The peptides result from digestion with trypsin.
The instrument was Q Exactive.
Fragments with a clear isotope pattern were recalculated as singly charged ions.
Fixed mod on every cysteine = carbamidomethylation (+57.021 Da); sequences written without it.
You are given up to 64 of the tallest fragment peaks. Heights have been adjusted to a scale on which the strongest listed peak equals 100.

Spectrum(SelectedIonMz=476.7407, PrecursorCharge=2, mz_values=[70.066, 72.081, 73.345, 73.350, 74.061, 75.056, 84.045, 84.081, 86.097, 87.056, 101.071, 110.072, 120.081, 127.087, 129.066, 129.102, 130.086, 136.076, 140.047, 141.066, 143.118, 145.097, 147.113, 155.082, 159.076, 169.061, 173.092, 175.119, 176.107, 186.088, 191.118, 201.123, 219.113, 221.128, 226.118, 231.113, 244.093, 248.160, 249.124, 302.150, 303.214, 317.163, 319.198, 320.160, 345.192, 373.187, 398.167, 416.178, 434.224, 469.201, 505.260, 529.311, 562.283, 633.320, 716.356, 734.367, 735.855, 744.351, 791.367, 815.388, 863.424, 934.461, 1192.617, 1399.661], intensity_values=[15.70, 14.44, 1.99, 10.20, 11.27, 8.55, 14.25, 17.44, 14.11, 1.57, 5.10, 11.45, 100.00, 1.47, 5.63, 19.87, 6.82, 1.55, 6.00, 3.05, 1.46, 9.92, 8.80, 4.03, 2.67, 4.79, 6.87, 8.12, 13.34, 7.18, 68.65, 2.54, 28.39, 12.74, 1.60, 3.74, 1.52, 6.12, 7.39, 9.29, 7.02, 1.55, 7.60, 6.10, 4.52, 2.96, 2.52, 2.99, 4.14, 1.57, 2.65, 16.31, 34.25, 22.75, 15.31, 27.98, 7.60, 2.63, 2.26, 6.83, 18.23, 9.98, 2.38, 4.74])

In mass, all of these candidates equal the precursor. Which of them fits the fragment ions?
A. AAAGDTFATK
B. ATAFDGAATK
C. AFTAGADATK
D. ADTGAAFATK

AFTAGADATK, option C. Matches (b and y ions) = 3 for A, 5 for B, 11 for C and 4 for D.

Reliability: confident, 99%
Peaks accounted for: 147.11 -> y1 | 248.16 -> y2 | 319.20 -> y3 | 434.22 -> y4 | 505.26 -> y5 | 562.28 -> y6 | 633.32 -> y7 | 317.16 -> y7^2+ | 734.37 -> y8 | 219.11 -> b2 | 320.16 -> b3 | 129.10 -> y1-H2O | 130.09 -> y1-NH3 | 716.36 -> y8-H2O | 863.42 -> y9-H2O | 302.15 -> b3-H2O | 373.19 -> b4-H2O | 191.12 -> a2 | 101.07 -> int. AG-CO | 129.07 -> int. AG | 145.10 -> int. TA-CO | 155.08 -> int. TA-H2O | 173.09 -> int. TA | 221.13 -> int. FT-CO | 231.11 -> int. FT-H2O | 244.09 -> int. GAD | 249.12 -> int. FT | 74.06 -> Imm-T | 84.08 -> Imm-K-NH3 | 120.08 -> Imm-F